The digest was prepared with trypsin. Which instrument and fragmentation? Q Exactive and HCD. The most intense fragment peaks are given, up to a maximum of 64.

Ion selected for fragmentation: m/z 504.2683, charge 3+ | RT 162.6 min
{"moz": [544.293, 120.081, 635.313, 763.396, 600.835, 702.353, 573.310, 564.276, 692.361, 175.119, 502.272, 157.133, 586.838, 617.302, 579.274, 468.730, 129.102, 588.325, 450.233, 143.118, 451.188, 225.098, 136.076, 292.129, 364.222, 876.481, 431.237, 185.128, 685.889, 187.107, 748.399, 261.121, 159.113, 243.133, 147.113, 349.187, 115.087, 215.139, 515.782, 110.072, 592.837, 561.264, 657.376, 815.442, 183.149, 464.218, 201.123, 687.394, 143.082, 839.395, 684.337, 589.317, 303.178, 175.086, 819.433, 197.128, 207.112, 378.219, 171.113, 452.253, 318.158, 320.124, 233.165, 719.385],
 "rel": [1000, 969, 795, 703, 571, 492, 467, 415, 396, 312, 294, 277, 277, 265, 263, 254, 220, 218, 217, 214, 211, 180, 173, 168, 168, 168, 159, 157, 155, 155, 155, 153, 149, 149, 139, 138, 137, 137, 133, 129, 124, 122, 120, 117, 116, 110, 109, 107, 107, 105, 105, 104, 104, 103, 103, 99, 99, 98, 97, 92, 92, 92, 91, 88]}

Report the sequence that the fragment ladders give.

Neutral precursor mass: 1509.783 Da, from m/z 504.2683 at charge 3+.

y series read C-terminus first; origin at water plus a proton (19.018):
y1 147.113: +128.095 = K
y ion 349.187: +202.074 = a gap that may be A + M, or D + S (this step gives no order)
y ion 450.233: +101.046 = T
y ion 579.274: +129.041 = E
y ion 692.361: +113.087 = L/I
y ion 763.396: +71.035 = A
y ion 876.481: +113.085 = L/I
Beyond the last y ion, up to the whole peptide (MH+): 634.31 = residues left unassigned

b series, N-terminal end first, starting from the mass of a proton (1.007):
b2 225.098: +224.091 = a gap that may be H + S (this step gives no order)
b4 451.188: +226.090 = a gap that may be E + P (this step gives no order)
b5 564.276: +113.088 = L/I
b6 635.313: +71.037 = A
b7 748.399: +113.086 = L/I
b8 819.433: +71.034 = A

Together the steps give [gap 224.091][gap 226.090]LALALET[gap 202.074]K, with each open stretch written as its mass. Mass does not tell L from I, so L stands for either.

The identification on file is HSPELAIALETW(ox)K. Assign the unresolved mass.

224.091: HS, 224.091 by calculation
226.090: PE, 226.095 by calculation
202.074: W(ox), 202.074 by calculation
Peptide mass: 1509.783 Da (calculated).

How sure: probable
Marked peaks:
110.072 → imm. H
129.102 → y1-H2O
147.113 → y1
225.098 → b2
318.158 → b6 2+
349.187 → y2
450.233 → y3
451.188 → b4
561.264 → y4-H2O
564.276 → b5
579.274 → y4
617.302 → b6-H2O
635.313 → b6
692.361 → y5
748.399 → b7
763.396 → y6
819.433 → b8
876.481 → y7